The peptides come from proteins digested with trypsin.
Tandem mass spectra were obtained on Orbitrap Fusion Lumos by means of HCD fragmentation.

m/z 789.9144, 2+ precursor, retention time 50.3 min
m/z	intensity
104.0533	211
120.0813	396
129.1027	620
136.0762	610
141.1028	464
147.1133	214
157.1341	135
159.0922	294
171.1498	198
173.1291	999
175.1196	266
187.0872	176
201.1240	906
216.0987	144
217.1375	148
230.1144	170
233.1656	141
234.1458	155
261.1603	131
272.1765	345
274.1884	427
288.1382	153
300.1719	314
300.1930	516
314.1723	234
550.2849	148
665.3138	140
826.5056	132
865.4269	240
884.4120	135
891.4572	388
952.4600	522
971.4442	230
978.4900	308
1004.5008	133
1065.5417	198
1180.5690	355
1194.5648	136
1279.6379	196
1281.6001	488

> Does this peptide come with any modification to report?
No, nothing to report.

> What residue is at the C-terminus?
K (lysine).

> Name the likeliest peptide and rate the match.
{"TVVVDLSSLDSASASK": 0.99}

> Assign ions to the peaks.
147.1133 -> y1 | 234.1458 -> y2 | 550.2849 -> y6 | 665.3138 -> y7 | 865.4269 -> y9 | 952.4600 -> y10 | 1065.5417 -> y11 | 1180.5690 -> y12 | 1279.6379 -> y13 | 201.1240 -> b2 | 300.1930 -> b3 | 129.1027 -> y1-H2O | 173.1291 -> a2 | 230.1144 -> int(ASA) | 314.1723 -> int(VVD)

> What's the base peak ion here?
mz=173.1291; ion=a2; description=the first 2 residues (TV), charge 1+, minus CO

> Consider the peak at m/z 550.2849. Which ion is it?
The peak at m/z 550.2849 is the ion y6, which here means the last 6 residues (SASASK), charge 1+.